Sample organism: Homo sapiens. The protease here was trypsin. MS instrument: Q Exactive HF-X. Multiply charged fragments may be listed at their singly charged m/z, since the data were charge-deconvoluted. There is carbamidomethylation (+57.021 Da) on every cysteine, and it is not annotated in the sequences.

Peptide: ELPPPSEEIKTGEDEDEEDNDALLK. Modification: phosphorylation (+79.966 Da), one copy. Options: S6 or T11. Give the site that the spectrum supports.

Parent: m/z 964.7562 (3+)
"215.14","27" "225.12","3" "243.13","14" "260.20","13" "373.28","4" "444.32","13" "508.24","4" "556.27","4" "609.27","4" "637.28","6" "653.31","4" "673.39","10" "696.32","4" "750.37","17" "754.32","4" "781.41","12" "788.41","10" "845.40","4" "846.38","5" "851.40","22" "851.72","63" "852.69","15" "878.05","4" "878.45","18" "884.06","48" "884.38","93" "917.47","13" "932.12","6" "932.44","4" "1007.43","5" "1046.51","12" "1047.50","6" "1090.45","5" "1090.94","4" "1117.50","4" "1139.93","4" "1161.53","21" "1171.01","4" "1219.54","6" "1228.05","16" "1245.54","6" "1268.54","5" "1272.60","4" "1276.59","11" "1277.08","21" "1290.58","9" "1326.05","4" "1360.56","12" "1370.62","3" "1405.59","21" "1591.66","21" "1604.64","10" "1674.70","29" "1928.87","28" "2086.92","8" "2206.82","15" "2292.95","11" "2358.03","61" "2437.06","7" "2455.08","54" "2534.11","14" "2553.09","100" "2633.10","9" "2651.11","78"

Assigned site T11: ELPPPSEEIKT[Phospho]GEDEDEEDNDALLK. b7 at 750.37 and y17++ at 1007.43 will fit T11 but will not fit S6.

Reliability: 0.85
Next best: ELPPPS[Phospho]EEIKTGEDEDEEDNDALLK [0.10]
Explained peaks (best match):
215.14 a2
225.12 b2-H2O
243.13 b2
260.20 y2
373.28 y3
444.32 y4
508.24 internal-PPPSE
556.27 internal-PSEEI
637.28 y11-NH3++
673.39 y6
750.37 b7
788.41 y7
917.47 y8
1007.43 y17++
1046.51 y9
1161.53 y10
1228.05 y22-H3PO4++
1268.54 y22-NH3++
1276.59 y23-H3PO4++
1290.58 y11
1405.59 y12
1591.66 y14
1674.70 y15-H3PO4
2358.03 y21-H3PO4
2455.08 y22-H3PO4
2553.09 y22
2633.10 b23